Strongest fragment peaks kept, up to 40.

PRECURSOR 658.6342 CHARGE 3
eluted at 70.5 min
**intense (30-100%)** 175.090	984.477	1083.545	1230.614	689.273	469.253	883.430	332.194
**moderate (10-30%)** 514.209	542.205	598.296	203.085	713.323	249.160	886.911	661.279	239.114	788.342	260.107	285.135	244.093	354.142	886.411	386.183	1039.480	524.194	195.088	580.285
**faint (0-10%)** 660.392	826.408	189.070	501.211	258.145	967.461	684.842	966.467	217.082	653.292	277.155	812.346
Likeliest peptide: AMGMDTHFVTGLDEHGQK (prob. 99%)
Modified residues: none
Monoisotopic mass: 1972.8771 Da
From protein: Methionine--tRNA ligase (metG, Q8RE57)
Location: 38-55
Order not shown by the fragments: A1-M2, M4-H7, G16-K18
Fragment matches:
m/z 175.090: a2
m/z 189.070: int(MG)
m/z 195.088: int(HG)
m/z 203.085: b2
m/z 217.082: int(DT)
m/z 239.114: int(TH)
m/z 258.145: y2-NH3
m/z 260.107: b3
m/z 285.135: int(HF)
m/z 332.194: y3
m/z 354.142: int(DTH)
m/z 386.183: int(THF)
m/z 469.253: y4
m/z 501.211: int(DTHF)
m/z 580.285: y5-H2O
m/z 598.296: y5
m/z 713.323: y6
m/z 826.408: y7
m/z 883.430: y8
m/z 886.411: y16(2+)
m/z 886.911: y16(2+) M+1
m/z 966.467: y9-H2O
m/z 984.477: y9
m/z 1083.545: y10
m/z 1230.614: y11

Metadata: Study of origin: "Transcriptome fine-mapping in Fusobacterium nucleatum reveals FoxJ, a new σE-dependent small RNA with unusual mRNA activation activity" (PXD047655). Derived from Fusobacterium nucleatum subsp. nucleatum ATCC 23726. Recorded for this sample: strain: ATCC 23726; material: cells; genome: NZ_CP028109.1. The digestion used trypsin. Instrument = Orbitrap Fusion; fragmentation = HCD.